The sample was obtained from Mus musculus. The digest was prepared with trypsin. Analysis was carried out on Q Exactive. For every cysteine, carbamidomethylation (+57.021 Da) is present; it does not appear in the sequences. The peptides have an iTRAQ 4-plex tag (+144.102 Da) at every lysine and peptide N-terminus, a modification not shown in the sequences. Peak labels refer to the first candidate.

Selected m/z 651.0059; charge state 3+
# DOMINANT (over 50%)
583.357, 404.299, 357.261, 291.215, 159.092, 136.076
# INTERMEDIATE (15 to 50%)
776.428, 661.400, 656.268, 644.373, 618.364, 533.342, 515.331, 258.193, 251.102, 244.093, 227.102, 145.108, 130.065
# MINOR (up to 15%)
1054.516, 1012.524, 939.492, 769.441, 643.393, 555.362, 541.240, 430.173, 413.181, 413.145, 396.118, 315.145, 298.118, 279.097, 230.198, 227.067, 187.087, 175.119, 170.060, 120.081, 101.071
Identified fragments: {"291.215": "y1+", "404.299": "y2+", "533.342": "y3+", "661.400": "y4+", "776.428": "y5+", "939.492": "y6+", "1054.516": "y7+", "258.193": "b1+", "357.261": "b2+", "583.357": "b4+", "769.441": "b5+", "1012.524": "b7+", "515.331": "y3-H2O+", "643.393": "y4-H2O+", "644.373": "y4-NH3+", "230.198": "a1+", "555.362": "a4+", "227.102": "int(PE)", "244.093": "int(QD)", "251.102": "int(DY-CO)", "279.097": "int(DY)", "315.145": "int(WQ)", "413.181": "int(PEW)", "430.173": "int(WQD)", "541.240": "int(PEWQ)", "656.268": "int(PEWQD)", "101.071": "imm. Q", "136.076": "imm. Y", "159.092": "imm. W", "145.108": "intact tag"}
Top hit: IVPEWQDYDQEIK
Match confidence: 0.99
Next best: -
Precursor error: -1.0 ppm; Cleavages seen: 11 of 12; Protein match: UDP-glucose:glycoprotein glucosyltransferase 1 (Uggt1, Q6P5E4); Protein's organism: Mus musculus; Precursor neutral mass: 1949.996 Da; Residues the ladder does not order: P3-E4